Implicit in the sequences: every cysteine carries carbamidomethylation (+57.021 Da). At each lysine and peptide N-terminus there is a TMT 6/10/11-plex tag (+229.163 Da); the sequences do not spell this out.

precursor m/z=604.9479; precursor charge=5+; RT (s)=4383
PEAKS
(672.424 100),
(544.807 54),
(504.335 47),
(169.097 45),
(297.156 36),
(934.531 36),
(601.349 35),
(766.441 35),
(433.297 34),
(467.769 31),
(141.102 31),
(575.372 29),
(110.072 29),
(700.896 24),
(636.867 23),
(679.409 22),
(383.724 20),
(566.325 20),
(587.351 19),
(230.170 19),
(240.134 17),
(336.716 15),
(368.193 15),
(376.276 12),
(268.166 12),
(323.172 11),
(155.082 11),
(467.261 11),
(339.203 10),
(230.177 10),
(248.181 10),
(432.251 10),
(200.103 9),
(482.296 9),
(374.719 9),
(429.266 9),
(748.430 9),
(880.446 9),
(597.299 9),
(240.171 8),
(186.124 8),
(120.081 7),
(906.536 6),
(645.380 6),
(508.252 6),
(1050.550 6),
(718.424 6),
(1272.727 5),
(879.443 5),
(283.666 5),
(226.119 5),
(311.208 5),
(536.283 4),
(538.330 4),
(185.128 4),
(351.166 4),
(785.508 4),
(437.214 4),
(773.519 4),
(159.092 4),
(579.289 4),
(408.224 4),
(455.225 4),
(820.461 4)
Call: AQHLSPAPGLAQPAAPAQASAAIPAAGK (prob. 0.99)
Formula: C129[13C]8H224N36[15N]2O38; Monoisotopic mass: 3019.6973 Da; Precursor error: +1.9 ppm; Explained intensity: 86%; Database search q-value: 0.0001; Protein match: Specifically androgen-regulated gene protein (SARG, Q9BW04); Observed mass: 3019.703 Da; Order taken from the database: A1-Q2, P8-G9, P13-A15, P16-A22
Interpreted peaks: [(110.072, "immonium H"), (141.102, "int(PA-28)"), (155.082, "int(PG)"), (169.097, "int(PA)"), (185.128, "int(LA)"), (200.103, "int(AQ)"), (226.119, "int(QP)"), (230.170, "intact tag"), (240.134, "int(PAA)"), (268.166, "int(PGL)"), (283.666, "b3^2"), (297.156, "int(AQP)"), (323.172, "int(PAPG)"), (336.716, "y5^2"), (339.203, "int(APGL)"), (368.193, "int(AQPA)"), (374.719, "b5-18^2"), (376.276, "y1"), (383.724, "b5^2"), (408.224, "int(PAAPA)"), (429.266, "b2"), (432.251, "b6^2"), (433.297, "y2"), (455.225, "int(PAQAS)"), (467.261, "int(PGLAQ)"), (467.769, "b7^2"), (504.335, "y3"), (536.283, "int(PAAPAQ)"), (538.330, "a3"), (544.807, "b9^2"), (566.325, "b3"), (575.372, "y4"), (601.349, "b10^2"), (636.867, "b11^2"), (672.424, "y5"), (679.409, "b4"), (700.896, "b12^2"), (748.430, "b5-18"), (766.441, "b5"), (785.508, "y6"), (820.461, "b15^2"), (906.536, "a7"), (934.531, "b7"), (1272.727, "b11")]

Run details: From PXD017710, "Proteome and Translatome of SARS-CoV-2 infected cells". The origin of the sample is Homo sapiens. Experimental condition: run type: fraction series; material: cells; fraction: 8. The enzyme used for digestion was trypsin. MS2 spectra: HCD, acquired on Q Exactive HF.